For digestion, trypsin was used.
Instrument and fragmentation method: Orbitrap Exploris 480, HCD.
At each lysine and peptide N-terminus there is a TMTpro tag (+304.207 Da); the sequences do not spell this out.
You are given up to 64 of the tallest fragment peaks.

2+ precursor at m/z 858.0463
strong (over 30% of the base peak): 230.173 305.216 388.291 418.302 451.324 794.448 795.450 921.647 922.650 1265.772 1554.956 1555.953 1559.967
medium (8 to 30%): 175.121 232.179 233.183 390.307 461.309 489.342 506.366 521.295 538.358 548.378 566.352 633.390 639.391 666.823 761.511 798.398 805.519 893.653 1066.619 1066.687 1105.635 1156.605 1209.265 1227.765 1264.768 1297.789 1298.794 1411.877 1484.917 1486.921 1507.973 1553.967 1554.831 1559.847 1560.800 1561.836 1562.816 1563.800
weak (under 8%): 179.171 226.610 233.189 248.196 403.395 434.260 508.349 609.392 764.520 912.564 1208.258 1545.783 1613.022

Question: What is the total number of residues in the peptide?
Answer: Its length is 7 residues.

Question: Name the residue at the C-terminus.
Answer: That is lysine (K).

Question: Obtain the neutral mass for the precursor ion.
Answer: 1714.078 Da, i.e. (m/z − 1.00728) × 2.

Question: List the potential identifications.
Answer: LAKPMDK
P(correct): 95%

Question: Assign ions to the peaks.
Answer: y4 = 794.448; b3 isotope = 922.650; y1 = 451.324; b3 = 921.647; whole tag = 305.216; b1 = 418.302; a3 = 893.653; b2 = 489.342; a1 = 390.307; b6 = 1264.768; y6 isotope = 1298.794; y2 = 566.352; y6 = 1297.789

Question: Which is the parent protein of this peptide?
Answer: DBIRD complex subunit ZNF326 (Znf326, O88291), residues 258 to 264 (not unique: other genes encoding it, 1).

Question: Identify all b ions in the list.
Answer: b1, b2, b3 and b6.

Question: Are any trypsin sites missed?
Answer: None were missed.